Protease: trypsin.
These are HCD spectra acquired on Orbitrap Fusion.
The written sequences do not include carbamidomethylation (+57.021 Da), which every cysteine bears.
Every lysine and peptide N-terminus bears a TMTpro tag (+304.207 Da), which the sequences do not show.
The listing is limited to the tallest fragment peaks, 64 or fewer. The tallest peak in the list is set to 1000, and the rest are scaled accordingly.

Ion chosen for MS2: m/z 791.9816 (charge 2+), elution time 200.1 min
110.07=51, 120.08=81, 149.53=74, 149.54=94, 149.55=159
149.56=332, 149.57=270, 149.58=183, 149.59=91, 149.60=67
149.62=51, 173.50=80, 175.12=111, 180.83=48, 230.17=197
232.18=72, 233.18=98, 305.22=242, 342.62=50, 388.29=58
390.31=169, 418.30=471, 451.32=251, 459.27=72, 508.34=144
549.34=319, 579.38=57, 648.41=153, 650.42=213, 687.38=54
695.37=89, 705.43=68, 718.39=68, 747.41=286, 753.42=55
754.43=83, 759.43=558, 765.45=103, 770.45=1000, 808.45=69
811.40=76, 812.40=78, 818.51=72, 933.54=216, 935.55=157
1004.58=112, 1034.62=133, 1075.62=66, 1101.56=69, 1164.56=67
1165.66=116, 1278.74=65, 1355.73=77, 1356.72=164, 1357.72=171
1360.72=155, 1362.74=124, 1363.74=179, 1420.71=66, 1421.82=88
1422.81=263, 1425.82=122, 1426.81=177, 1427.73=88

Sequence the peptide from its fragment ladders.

Precursor neutral mass is 1581.949 Da (m/z 791.9816, charge state 2+).

Reading the y ions from the C-terminus, with water plus a proton (19.018) as the start:
y1 451.32: +432.30 = K(+304.21)
y2 508.34: +57.02 = G
y3 579.38: +71.04 = A
y4 650.42: +71.04 = A
y5 765.45: +115.03 = D
y7 935.55: +170.10 = a gap consistent with A + V, or G + L/I
y8 1034.62: +99.07 = V
y9 1165.66: +131.04 = M
Intact peptide (MH+) less the final y ion: 417.30 = L/I with the terminal +304.21

Take a proton (1.007) as the start and read the b series from the N-terminus:
b1 418.30: +417.29 = L/I with the terminal +304.21
b2 549.34: +131.04 = M
b3 648.41: +99.07 = V
b4 705.43: +57.02 = G
b5 818.51: +113.08 = L/I
b6 933.54: +115.03 = D
b7 1004.58: +71.04 = A
b8 1075.62: +71.04 = A
Gap from the last b ion to MH+ - H2O: 489.33 = a gap consistent with G + K(+304.21)

The peptide in the match is LMVGLDAAGK, at 1581.941 Da by calculation. The masses do not tell L from I, so that choice is not read from the ladders.

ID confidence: firm
Annotated peaks: 451.32 [y1] | 508.34 [y2] | 579.38 [y3] | 650.42 [y4] | 765.45 [y5] | 935.55 [y7] | 1034.62 [y8] | 1165.66 [y9] | 418.30 [b1] | 549.34 [b2] | 648.41 [b3] | 705.43 [b4] | 818.51 [b5] | 933.54 [b6] | 1004.58 [b7] | 1075.62 [b8] | 459.27 [y7-H2O^2+] | 390.31 [a1] | 305.22 [cleaved tag]